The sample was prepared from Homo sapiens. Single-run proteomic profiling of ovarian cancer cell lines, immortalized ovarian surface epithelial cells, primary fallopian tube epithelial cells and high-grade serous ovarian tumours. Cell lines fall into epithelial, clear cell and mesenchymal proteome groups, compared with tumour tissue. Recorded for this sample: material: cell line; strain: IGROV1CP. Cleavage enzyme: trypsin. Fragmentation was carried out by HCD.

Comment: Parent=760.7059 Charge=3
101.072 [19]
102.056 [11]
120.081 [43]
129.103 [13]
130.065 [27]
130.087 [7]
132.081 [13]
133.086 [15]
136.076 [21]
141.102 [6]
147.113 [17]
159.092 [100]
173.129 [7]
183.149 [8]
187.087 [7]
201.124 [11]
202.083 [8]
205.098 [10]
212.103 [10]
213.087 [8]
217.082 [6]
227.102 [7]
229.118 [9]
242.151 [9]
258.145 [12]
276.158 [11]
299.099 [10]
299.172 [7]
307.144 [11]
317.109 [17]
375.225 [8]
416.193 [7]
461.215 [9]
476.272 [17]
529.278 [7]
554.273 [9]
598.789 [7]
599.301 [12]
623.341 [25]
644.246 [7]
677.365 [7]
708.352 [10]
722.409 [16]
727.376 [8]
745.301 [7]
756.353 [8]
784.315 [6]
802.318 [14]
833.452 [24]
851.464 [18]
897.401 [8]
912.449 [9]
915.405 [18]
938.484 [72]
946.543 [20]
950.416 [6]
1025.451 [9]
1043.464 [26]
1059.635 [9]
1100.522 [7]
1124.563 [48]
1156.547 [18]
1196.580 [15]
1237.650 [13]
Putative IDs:
1. GGSDPETTGIQIWSEVFTVEK (99%)
Mods: none
Formula: C101H154N24O36
Theoretical neutral mass: 2279.0958 Da
Mass error: +0.0 ppm
Matched intensity: 72%
Bond coverage: 15 of 20
Taxon: Homo sapiens
Neutral mass: 2279.096 Da
Fragment assignments:
101.072 [19] = imm Q
102.056 [11] = imm E
120.081 [43] = imm F
129.103 [13] = y(1)-H2O
130.065 [27] = y(2)-NH3++
130.087 [7] = y(1)-NH3
132.081 [13] = none
133.086 [15] = none
136.076 [21] = none
141.102 [6] = none
147.113 [17] = y(1)
159.092 [100] = imm W
173.129 [7] = int TV-CO
183.149 [8] = none
187.087 [7] = none
201.124 [11] = int TV
202.083 [8] = b(3)
205.098 [10] = none
212.103 [10] = none
213.087 [8] = int DP
217.082 [6] = int SE
227.102 [7] = int PE
229.118 [9] = int EV
242.151 [9] = int IQ
258.145 [12] = y(2)-H2O
276.158 [11] = y(2)
299.099 [10] = b(4)-H2O
299.172 [7] = int GIQ
307.144 [11] = none
317.109 [17] = b(4)
375.225 [8] = y(3)
416.193 [7] = none
461.215 [9] = none
476.272 [17] = y(4)
529.278 [7] = none
554.273 [9] = y(9)-NH3++
598.789 [7] = none
599.301 [12] = int PETTGI
623.341 [25] = y(5)
644.246 [7] = b(7)
677.365 [7] = none
708.352 [10] = none
722.409 [16] = y(6)
727.376 [8] = none
745.301 [7] = b(8)
756.353 [8] = none
784.315 [6] = b(9)-H2O
802.318 [14] = b(9)
833.452 [24] = none
851.464 [18] = none
897.401 [8] = b(10)-H2O
912.449 [9] = none
915.405 [18] = b(10)
938.484 [72] = y(8)
946.543 [20] = none
950.416 [6] = none
1025.451 [9] = b(11)-H2O
1043.464 [26] = b(11)
1059.635 [9] = none
1100.522 [7] = none
1124.563 [48] = y(9)
1156.547 [18] = b(12)
1196.580 [15] = none
1237.650 [13] = y(10)